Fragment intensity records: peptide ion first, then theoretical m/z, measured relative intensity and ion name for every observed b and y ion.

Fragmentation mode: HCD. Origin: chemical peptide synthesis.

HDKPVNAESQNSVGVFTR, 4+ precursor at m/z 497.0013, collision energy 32
175.119 70 y1
253.093 50 b2
276.167 30 y2
289.158 20 b5 2+
381.188 20 b3
423.235 220 y3
436.537 110 b12 3+
446.220 90 b8 2+
489.736 100 b9 2+
522.303 80 y4
553.765 160 b10 2+
577.309 30 b5
579.325 999 y5
610.786 120 b11 2+
654.302 90 b12 2+
678.393 160 y6
691.352 20 b6
762.389 30 b7
765.425 50 y7
879.468 30 y8
891.432 30 b8
978.464 20 b9

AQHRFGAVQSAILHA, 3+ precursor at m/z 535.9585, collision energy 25
200.103 272 b2
227.114 363 y2
340.198 182 y3
370.208 182 y7 2+
384.699 454 b7 2+
434.233 636 b8 2+
453.282 91 y4
498.262 999 b9 2+
541.778 182 b10 2+
557.306 91 y11 2+
577.297 272 b11 2+
611.351 545 y6
633.839 363 b12 2+
635.357 182 y12 2+
690.381 272 b13 2+
697.353 182 b6
703.886 999 y13 2+
739.410 272 y7
758.910 182 b14 2+
768.390 182 b7
867.458 182 b8

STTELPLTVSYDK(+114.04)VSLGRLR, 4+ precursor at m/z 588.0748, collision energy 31
175.119 30 y1
189.087 170 b2
400.759 20 y7 2+
419.177 40 b4
440.918 20 y10 3+
469.928 50 y11 3+
502.951 40 y12 3+
521.828 110 y8 2+
532.261 40 b5
536.634 10 y13 3+
579.341 160 y9 2+
606.679 410 y15 3+
629.314 20 b6
644.374 110 y16 3+
660.873 280 y10 2+
704.389 999 y11 2+
742.398 20 b7
753.923 390 y12 2+
804.447 599 y13 2+
843.446 10 b8
860.989 160 y14 2+
909.515 569 y15 2+
966.057 80 y16 2+
1030.579 10 y17 2+

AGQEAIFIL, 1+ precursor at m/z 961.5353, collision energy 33
129.066 90 b2
245.186 90 y2
257.124 440 b3
386.167 579 b4
392.254 20 y3
457.204 999 b5
570.288 360 b6
717.357 230 b7
830.441 30 b8

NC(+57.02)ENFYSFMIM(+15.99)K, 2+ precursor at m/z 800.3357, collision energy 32
147.113 200 y1
275.081 999 b2
294.148 919 y2
404.123 559 b3
407.232 470 y3
518.166 230 b4
538.273 460 y4
665.235 220 b5
685.341 270 y5
772.373 659 y6
935.437 569 y7
1082.505 270 y8
1196.548 250 y9
1325.590 170 y10

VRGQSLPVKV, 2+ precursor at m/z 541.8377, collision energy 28
246.181 390 y2
256.177 10 b2
321.190 60 b6 2+
369.716 130 b7 2+
419.251 20 b8 2+
442.302 150 y4
483.298 40 b9 2+
492.303 250 y9 2+
528.289 30 b5
641.373 569 b6
738.426 10 b7
827.499 20 y8
837.494 999 b8
965.589 20 b9

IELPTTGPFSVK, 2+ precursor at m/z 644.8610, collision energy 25
147.113 10 y1
243.134 859 b2
333.213 10 y3
356.218 240 b3
467.256 460 y9 2+
523.798 470 y10 2+
577.334 20 y5
634.356 60 y6
735.404 50 y7
836.451 70 y8
933.504 999 y9
1046.588 200 y10
1175.631 30 y11

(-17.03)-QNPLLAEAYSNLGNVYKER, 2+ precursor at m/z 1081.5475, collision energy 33
175.119 60 y1
304.162 60 y2
323.135 639 b3
432.257 60 y3
436.219 999 b4
549.303 430 b5
595.320 90 y4
620.340 190 b6
671.841 20 y11 2+
694.388 30 y5
707.360 20 y12 2+
749.383 70 b7
771.881 20 y13 2+
807.400 30 y14 2+
808.431 30 y6
820.420 40 b8
863.942 20 y15 2+
865.453 130 y7
969.010 30 y17 2+
978.537 60 y8
1092.580 70 y9
1179.612 190 y10
1342.675 180 y11
1413.712 190 y12
1542.755 140 y13
1613.792 200 y14
1726.876 40 y15